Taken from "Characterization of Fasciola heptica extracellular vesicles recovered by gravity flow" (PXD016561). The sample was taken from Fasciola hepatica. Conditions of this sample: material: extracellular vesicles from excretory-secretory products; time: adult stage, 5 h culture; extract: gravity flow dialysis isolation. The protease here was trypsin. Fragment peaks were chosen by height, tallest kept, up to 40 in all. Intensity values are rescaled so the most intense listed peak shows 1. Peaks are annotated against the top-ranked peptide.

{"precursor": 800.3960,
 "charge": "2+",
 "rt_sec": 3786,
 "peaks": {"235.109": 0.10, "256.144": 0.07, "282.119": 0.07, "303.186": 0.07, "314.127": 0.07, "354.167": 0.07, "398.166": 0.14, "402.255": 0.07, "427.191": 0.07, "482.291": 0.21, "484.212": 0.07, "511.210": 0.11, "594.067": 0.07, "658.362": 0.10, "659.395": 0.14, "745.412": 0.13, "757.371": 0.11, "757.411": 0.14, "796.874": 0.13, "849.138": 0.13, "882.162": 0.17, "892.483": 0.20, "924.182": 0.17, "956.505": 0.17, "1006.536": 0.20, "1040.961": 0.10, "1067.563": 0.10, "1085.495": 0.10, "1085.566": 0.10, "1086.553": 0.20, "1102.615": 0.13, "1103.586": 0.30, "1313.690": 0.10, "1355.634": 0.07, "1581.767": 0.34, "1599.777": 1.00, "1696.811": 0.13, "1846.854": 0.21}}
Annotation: 482.291 (y4), 757.411 (y6), 956.505 (y8), 1085.566 (y9), 398.166 (b4-H2O), 1599.777 (prec)
Best hit: EATNVEQAFQHVAR, probability 90%
Modified residues: none
Share of listed intensity explained: 30%
Backbone bonds with an ion: 4 of 13
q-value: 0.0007
From protein: Rab protein 7 (D915_011189, A0A2H1BR79)
Position in protein: 158-171
Species: Fasciola hepatica
Order not fixed by the main ion series: E1-V5, Q7-A8, F9-Q10, H11-R14